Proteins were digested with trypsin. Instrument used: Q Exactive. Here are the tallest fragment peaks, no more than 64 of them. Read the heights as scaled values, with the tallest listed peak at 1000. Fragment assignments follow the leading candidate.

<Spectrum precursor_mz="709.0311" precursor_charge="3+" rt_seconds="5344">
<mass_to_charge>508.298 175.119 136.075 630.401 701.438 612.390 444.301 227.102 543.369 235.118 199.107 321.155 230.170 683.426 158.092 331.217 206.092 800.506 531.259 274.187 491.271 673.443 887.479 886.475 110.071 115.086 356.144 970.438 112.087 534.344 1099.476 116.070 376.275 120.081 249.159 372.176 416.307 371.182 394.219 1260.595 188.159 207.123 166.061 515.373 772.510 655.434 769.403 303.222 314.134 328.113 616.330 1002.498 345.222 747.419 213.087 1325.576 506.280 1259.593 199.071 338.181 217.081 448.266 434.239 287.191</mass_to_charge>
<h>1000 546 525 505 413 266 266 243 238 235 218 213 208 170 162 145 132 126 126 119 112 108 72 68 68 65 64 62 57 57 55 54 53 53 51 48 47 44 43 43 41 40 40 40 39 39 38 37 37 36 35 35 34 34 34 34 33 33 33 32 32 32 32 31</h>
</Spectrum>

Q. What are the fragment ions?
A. y1 +R (175.119), y2 +V (274.187), y4 +PH (508.298), y8 (970.438), y9 +E (1099.476), y11 +PE (1325.576), b1 +[TMT6plex]-T (331.217), b2 +L (444.301), b3 +V (543.369), b4 +S (630.401), b5 +A (701.438), b6 +V (800.506), y1-NH3 (158.092), y3-NH3 (394.219), y4-NH3 (491.271), b4-H2O (612.390), b5-H2O (683.426), a1 (303.222), a2 (416.307), a3 (515.373), a5 (673.443), a6 (772.510), internal-ES-H2O (199.071), internal-PE-CO (199.107), internal-PH-CO (207.123), internal-DP (213.087), internal-ES (217.081), internal-PE (227.102), internal-PH (235.118), internal-PEE (356.144), H immonium (110.071), R-NH3 immonium (112.087), intact tag (230.170)

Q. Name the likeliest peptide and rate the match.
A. [TMT6plex]-TLVSAVPEESEMDPHVR (confidence 99%)